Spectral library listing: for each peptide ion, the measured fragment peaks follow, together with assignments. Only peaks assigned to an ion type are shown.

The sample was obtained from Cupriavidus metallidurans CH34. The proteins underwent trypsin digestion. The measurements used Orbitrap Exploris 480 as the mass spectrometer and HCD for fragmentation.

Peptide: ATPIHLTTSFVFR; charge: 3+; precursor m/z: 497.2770
857.450, 100 "y7"; 970.535, 79 "y8"; 251.150, 59 "int(IH)"; 173.092, 58 "b2"; 421.254, 46 "y3";
554.301, 43 "y9^2+"; 175.119, 43 "y1"; 348.202, 39 "int(PIH)"; 223.155, 37 "int(IH-CO)"; 756.402, 34 "y6";
568.322, 30 "y4"; 219.149, 29 "int(FV-CO)"; 655.357, 28 "y5"; 1107.592, 27 "y9"; 322.187, 24 "y2";
305.160, 16 "y2-NH3"; 247.143, 13 "int(FV)"; 545.297, 12 "y9-H2O^2+"; 659.372, 7 "y11^2+"; 461.286, 7 "int(PIHL)";
562.334, 7 "int(PIHLT)"; 839.443, 6 "y7-H2O"
How sure: 99%

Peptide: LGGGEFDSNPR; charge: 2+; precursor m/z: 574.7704
1035.447, 100 "y10"; 735.342, 67 "y6"; 473.246, 60 "y4"; 588.273, 41 "y5"; 978.427, 40 "y9";
171.113, 29 "b2"; 272.172, 26 "y2"; 921.404, 18 "y8"; 255.144, 16 "y2-NH3"; 187.071, 15 "int(GE)";
143.118, 14 "a2"; 864.388, 12 "y7"; 386.212, 10 "y3"; 301.114, 10 "int(GGGE)"; 244.092, 10 "int(GGE)";
228.134, 10 "b3"; 120.081, 10 "immonium F"; 175.119, 7 "y1"; 369.185, 6 "y3-NH3"; 172.072, 6 "int(GGG)";
285.156, 5 "b4"; 1017.437, 5 "y10-H2O"; 159.077, 3 "int(GE-CO)"; 257.159, 3 "a4"; 570.266, 3 "y5-H2O";
480.712, 3 "y9-H2O^2+"; 903.397, 2 "y8-H2O"; 571.248, 2 "y5-NH3"; 717.334, 2 "y6-H2O"; 396.190, 2 "b5-H2O";
277.117, 2 "int(EF)"
How sure: 99%

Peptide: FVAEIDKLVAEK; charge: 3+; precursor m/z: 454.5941
219.149, 100 "a2"; 201.087, 46 "int(AE)"; 173.092, 38 "int(AE-CO)"; 147.113, 37 "y1"; 802.470, 32 "y7";
558.320, 25 "y10^2+"; 446.265, 23 "y4"; 915.549, 21 "y8"; 143.118, 21 "int(VA-CO)"; 347.193, 21 "y3";
559.343, 19 "y5"; 171.112, 19 "int(VA)"; 247.144, 18 "b2"; 276.155, 16 "y2"; 458.279, 16 "y8^2+";
258.145, 15 "y2-H2O"; 687.443, 13 "y6"; 513.794, 13 "y9-H2O^2+"; 244.130, 11 "int(DK)"; 300.154, 10 "int(VAE)";
357.213, 8 "int(IDK)"; 522.804, 8 "y9^2+"; 1044.602, 8 "y9"; 401.736, 7 "y7^2+"; 470.295, 6 "int(IDKL)";
599.329, 5 "b11-H2O^2+"; 229.118, 5 "int(ID)"; 213.159, 4 "int(LV)"
How sure: 99%

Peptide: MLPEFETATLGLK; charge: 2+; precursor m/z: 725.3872
217.137, 100 "a2"; 979.548, 74 "y9"; 1108.585, 54 "y10"; 832.474, 44 "y8"; 1205.630, 35 "y11";
603.331, 28 "y11^2+"; 703.441, 26 "y7"; 602.384, 25 "y6"; 245.133, 22 "b2"; 1090.578, 20 "y10-H2O";
260.198, 15 "y2"
How sure: 99%